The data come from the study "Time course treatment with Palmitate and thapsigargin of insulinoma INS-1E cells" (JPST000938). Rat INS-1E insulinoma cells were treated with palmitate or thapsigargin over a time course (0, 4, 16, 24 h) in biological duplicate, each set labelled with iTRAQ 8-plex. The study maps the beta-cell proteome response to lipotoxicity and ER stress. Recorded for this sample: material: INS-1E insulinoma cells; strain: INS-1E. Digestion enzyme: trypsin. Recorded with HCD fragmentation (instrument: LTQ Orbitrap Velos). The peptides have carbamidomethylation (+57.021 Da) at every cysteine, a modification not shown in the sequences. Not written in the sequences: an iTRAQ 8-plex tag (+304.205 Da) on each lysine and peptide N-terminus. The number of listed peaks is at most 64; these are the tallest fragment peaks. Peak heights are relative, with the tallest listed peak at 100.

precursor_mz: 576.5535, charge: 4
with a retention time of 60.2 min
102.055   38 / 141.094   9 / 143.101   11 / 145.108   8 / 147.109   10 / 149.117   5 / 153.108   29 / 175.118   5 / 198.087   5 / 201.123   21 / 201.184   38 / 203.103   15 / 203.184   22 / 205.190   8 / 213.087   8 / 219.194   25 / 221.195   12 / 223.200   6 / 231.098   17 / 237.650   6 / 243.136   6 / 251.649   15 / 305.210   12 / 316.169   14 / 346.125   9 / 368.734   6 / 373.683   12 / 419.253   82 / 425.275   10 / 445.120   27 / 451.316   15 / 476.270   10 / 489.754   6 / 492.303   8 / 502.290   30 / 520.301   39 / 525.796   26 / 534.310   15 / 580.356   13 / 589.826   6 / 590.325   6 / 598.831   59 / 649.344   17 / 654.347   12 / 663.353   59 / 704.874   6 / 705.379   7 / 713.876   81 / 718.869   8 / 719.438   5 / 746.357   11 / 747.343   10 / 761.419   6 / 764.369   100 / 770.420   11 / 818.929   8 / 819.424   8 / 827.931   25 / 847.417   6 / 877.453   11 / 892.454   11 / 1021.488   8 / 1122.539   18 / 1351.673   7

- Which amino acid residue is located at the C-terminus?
  Lysine, K.

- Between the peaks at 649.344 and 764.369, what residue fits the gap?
  The interval measures 115.025 and matches aspartate (D), residue mass 115.027.

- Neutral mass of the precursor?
  Applying (m/z − 1.00728) × 4 yields 2302.185 Da.

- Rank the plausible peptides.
  NTEDLTEEW(diox)LREK (prob. 0.90)

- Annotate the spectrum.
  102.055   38 imm(E) / 141.094   9 n/a / 143.101   11 n/a / 145.108   8 n/a / 147.109   10 n/a / 149.117   5 n/a / 153.108   29 n/a / 175.118   5 n/a / 198.087   5 n/a / 201.123   21 n/a / 201.184   38 n/a / 203.103   15 int(TE-CO) / 203.184   22 n/a / 205.190   8 n/a / 213.087   8 int(TE-H2O) / 219.194   25 n/a / 221.195   12 n/a / 223.200   6 n/a / 231.098   17 int(TE) / 237.650   6 n/a / 243.136   6 n/a / 251.649   15 n/a / 305.210   12 tag ion / 316.169   14 n/a / 346.125   9 int(TED) / 368.734   6 y3 2+ / 373.683   12 n/a / 419.253   82 b1 / 425.275   10 y4 2+ / 445.120   27 n/a / 451.316   15 y1 / 476.270   10 n/a / 489.754   6 n/a / 492.303   8 a2 / 502.290   30 b2-H2O / 520.301   39 b2 / 525.796   26 y5-NH3 2+ / 534.310   15 y5 2+ / 580.356   13 y2 / 589.826   6 y6-H2O 2+ / 590.325   6 y6-H2O 2+ isotope / 598.831   59 y6 2+ / 649.344   17 b3 / 654.347   12 y7-H2O 2+ / 663.353   59 y7 2+ / 704.874   6 y8-H2O 2+ / 705.379   7 y8-H2O 2+ isotope / 713.876   81 y8 2+ / 718.869   8 n/a / 719.438   5 y3-NH3 / 746.357   11 b4-H2O / 747.343   10 b4-NH3 / 761.419   6 y9-H2O 2+ / 764.369   100 b4 / 770.420   11 y9 2+ / 818.929   8 y10-H2O 2+ / 819.424   8 y10-NH3 2+ / 827.931   25 y10 2+ / 847.417   6 n/a / 877.453   11 b5 / 892.454   11 y11 2+ / 1021.488   8 n/a / 1122.539   18 n/a / 1351.673   7 n/a

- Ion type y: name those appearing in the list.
  y1, y2, y3, y4, y5, y6, y7, y8, y9, y10 and y11.

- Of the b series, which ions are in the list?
  b1, b2, b3, b4 and b5.

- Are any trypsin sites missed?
  1, located after R11.